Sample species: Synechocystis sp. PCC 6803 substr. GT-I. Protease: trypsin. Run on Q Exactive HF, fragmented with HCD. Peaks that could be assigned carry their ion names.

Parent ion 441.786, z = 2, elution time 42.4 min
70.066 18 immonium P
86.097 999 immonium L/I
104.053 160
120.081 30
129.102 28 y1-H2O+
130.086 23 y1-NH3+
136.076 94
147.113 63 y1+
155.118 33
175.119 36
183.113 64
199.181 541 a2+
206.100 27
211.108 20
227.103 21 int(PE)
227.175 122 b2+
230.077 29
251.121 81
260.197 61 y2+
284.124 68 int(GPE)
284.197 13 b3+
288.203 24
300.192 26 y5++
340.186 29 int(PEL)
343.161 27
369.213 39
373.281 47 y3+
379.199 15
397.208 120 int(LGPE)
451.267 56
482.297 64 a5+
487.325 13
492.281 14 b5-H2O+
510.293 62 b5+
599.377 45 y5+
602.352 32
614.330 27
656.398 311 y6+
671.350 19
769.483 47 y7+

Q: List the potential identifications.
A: {"LLGPELIK": "firm"}